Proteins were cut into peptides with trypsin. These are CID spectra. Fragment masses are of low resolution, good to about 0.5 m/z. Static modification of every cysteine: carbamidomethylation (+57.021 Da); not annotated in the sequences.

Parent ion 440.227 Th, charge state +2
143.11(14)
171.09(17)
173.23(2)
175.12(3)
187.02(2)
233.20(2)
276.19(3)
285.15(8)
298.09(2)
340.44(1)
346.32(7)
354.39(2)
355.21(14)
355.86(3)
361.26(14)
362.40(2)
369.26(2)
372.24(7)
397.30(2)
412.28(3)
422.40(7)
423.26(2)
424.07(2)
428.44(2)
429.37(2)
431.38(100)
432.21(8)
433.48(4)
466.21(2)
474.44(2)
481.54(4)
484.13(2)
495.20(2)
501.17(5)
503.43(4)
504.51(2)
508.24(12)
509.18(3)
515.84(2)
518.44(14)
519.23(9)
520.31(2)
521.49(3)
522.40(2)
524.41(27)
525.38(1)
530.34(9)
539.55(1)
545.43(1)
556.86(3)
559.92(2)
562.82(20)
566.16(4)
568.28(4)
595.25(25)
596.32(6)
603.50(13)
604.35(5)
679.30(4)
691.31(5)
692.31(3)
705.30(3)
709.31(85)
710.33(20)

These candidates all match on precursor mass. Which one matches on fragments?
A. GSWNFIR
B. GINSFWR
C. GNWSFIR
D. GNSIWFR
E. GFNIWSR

B.

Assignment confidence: 0.99
Marked peaks: 143.11 [a2], 171.09 [b2], 175.12 [y1], 285.15 [b3], 355.21 [y5 2+ or b4-NH3], 361.26 [y2], 362.40 [y2 isotope], 372.24 [b4], 431.38 [parent-H2O 2+], 501.17 [b5-H2O], 508.24 [y3], 509.18 [y3 isotope], 595.25 [y4], 596.32 [y4 isotope], 691.31 [y5-H2O], 705.30 [b6], 709.31 [y5], 710.33 [y5 isotope]